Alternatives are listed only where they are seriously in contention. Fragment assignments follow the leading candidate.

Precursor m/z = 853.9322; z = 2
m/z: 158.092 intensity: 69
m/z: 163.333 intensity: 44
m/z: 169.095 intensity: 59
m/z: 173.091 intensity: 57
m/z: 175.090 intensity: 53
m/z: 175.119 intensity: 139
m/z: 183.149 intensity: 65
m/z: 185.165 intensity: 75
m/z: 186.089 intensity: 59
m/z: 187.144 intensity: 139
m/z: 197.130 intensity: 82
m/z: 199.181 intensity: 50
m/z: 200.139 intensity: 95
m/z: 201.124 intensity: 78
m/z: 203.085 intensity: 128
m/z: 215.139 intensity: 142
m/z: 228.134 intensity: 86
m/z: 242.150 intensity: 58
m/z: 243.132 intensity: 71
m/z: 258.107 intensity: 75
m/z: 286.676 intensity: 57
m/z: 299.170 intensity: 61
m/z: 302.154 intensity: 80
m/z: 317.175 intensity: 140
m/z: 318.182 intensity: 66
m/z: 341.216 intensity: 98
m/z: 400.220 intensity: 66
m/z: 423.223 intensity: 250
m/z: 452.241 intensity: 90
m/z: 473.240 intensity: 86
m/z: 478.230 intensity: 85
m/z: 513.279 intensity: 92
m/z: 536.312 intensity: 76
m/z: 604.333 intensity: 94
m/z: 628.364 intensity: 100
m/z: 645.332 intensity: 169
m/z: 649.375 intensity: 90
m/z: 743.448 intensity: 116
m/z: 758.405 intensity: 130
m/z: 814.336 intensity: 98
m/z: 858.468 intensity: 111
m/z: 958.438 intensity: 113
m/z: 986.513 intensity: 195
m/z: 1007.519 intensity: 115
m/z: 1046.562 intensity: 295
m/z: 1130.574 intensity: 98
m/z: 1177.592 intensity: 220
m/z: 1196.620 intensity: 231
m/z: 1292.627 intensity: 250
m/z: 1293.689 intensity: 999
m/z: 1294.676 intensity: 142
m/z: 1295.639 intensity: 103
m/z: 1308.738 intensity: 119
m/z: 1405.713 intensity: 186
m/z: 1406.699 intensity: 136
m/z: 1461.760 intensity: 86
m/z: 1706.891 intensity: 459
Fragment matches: 1046.562 y9, 1292.627 y11, 1177.592 y10, 1405.713 y12, 175.119 y1, 203.085 b2, 743.448 y6, 302.154 b3, 158.092 y1-NH3, 175.090 a2
Best match: AMVLDMSTDLVAVWR
Assignment confidence: very high
Elemental formula: C75H123N19O22S2
Calculated mass: 1705.8531 Da
Cleavages seen: 7 of 14
Neutral mass: 1705.850 Da
Stretches of unproven order: A1-M2, S7-D9, L10-W14

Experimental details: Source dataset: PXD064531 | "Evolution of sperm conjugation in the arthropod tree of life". Sample details: organism: Cuerna striata; material: spermatostyles (pooled from several males); extract: SDS-PAGE gel slice, in-gel tryptic digest; fraction: gel slice 3. The proteins underwent trypsin digestion. Recorded on Orbitrap Fusion Lumos.